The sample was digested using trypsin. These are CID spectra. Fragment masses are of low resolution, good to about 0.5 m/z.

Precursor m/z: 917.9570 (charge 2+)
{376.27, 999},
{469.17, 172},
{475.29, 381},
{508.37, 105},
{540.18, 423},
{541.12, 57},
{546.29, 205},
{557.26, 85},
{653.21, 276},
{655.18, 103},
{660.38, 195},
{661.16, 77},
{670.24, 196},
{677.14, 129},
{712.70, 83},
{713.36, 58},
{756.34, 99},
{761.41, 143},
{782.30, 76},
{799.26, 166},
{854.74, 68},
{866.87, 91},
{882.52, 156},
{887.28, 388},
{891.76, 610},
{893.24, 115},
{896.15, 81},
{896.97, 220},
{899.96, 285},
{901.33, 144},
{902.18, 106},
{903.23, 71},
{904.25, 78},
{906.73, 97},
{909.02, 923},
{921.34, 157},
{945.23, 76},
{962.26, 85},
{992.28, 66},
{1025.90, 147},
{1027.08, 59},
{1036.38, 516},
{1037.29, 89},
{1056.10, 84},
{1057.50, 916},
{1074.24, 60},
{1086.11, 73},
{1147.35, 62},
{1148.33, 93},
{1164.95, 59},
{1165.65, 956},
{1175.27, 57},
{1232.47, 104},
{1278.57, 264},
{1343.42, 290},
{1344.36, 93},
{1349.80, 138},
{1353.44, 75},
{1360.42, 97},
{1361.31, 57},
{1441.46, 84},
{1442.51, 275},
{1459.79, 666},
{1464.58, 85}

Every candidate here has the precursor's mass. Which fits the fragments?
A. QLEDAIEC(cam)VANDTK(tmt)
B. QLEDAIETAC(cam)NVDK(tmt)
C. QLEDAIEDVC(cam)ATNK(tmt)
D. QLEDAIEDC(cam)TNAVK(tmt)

D. Tally of matched b and y ions: 10 for A, 12 for B, 11 for C and 18 for D.

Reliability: near certain
Identified fragments: 376.27 is y1, 469.17 is b4-NH3, 475.29 is y2, 540.18 is b5-NH3, 541.12 is b5-NH3 iso1, 546.29 is y3, 557.26 is b5, 653.21 is b6-NH3, 660.38 is y4, 670.24 is b6, 761.41 is y5, 782.30 is b7-NH3, 799.26 is b7, 904.25 is y6-NH3, 909.02 is p-H2O 2+, 921.34 is y6, 1036.38 is y7, 1037.29 is y7 iso1, 1074.24 is b9, 1165.65 is y8, 1175.27 is b10, 1278.57 is y9, 1343.42 is b12-NH3, 1344.36 is b12-NH3 iso1, 1360.42 is b12, 1361.31 is b12 iso1, 1441.46 is b13-H2O, 1442.51 is b13-NH3, 1464.58 is y11